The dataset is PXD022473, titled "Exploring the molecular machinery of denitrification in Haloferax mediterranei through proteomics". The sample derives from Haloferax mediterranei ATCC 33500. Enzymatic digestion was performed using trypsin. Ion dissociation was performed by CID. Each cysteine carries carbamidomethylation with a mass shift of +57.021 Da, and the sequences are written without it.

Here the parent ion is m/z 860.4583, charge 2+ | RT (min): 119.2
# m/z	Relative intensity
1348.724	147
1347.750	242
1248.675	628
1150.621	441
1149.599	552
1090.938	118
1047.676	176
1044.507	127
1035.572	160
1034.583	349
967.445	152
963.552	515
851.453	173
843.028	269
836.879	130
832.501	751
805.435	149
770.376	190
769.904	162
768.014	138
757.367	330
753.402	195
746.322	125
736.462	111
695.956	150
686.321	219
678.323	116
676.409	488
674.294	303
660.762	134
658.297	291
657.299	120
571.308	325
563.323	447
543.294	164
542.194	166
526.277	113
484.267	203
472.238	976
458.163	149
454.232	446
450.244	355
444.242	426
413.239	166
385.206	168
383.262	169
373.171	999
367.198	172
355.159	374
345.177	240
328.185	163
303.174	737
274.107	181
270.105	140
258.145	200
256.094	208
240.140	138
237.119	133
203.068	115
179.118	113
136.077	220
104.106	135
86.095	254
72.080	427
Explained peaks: imm V 72.080, imm L/I 86.095, SAV internal 258.145, y3 303.174, a4 345.177, b4-H2O 355.159, b4 373.171, GVLL internal 383.262, AVVD internal 385.206, a5 444.242, y4 450.244, b5-H2O 454.232, b5 472.238, y5 563.323, b6 571.308, y6 676.409, y15++ 753.402, b8 757.367, y8 832.501, precursor-H2O++ 851.453, y9 963.552, y10 1034.583, b11 1044.507, y11 1149.599, y12 1248.675, y13 1347.750
Match: VDSAVVDAMGVLLFGAR (99%)
Monoisotopic mass: 1718.9025 Da; Precursor error: -0.3 ppm; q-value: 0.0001; Neutral mass: 1718.902 Da; Order not shown by the fragments: V1-D2, S3-A4, G10-V11, G15-R17